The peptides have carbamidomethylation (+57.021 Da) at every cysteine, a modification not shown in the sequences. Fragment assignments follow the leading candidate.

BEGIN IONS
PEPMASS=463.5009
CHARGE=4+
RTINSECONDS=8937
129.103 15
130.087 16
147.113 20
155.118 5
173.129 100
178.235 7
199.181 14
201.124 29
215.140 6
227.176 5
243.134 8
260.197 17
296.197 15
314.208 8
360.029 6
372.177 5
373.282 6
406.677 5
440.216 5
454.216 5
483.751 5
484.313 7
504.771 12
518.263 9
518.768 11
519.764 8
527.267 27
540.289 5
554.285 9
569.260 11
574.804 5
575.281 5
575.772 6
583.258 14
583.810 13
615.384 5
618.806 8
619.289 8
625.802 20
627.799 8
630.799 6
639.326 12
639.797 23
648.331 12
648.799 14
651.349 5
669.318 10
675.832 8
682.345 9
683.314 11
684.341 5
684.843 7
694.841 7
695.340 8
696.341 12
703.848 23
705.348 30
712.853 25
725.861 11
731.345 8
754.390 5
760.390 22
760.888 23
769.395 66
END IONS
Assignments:
- 173.129: a2
- 769.395: y13^2
- 201.124: b2
- 527.267: y9^2
- 712.853: y12^2
- 703.848: y12-18^2
- 760.888: y13-17^2
- 760.390: y13-18^2
- 147.113: y1
- 260.197: y2
- 130.087: y1-17
- 296.197: b3-18
- 129.103: y1-18
- 199.181: int(LL-28)
- 583.810: y10^2
- 639.326: y11-18^2
- 648.331: y11^2
- 518.768: y9-18^2 13C
- 518.263: y9-18^2
- 314.208: b3
- 243.134: int(LE)
- 484.313: y4-17
- 215.140: int(LE-28)
- 373.282: y3
- 483.751: y8^2
- 574.804: y10-18^2
- 615.384: y5
- 372.177: int(LEE)
- 227.176: int(LL)
Best match: LSLLEELSLAENQLLK + a calcium ion in place of two protons (+37.947 Da) (site open) (0.90)
Protein: Mimecan (OGN, P20774); Residues: 166-181; Protein's organism: Homo sapiens

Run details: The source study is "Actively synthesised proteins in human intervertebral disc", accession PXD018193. Sample from Homo sapiens. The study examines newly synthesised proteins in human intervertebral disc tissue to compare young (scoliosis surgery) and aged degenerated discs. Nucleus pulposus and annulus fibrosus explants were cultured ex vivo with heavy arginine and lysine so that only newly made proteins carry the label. Recorded for this sample: material: nucleus pulposus; treatment: ex vivo explant culture with heavy arginine and lysine in hypoxia (1% oxygen); time: 7 days; medium: arginine- and lysine-free alpha-MEM with 10% dialysed FBS, Arg6 and Lys4. The protease used was trypsin. Fragment spectra were generated by HCD and measured on Orbitrap Fusion Lumos.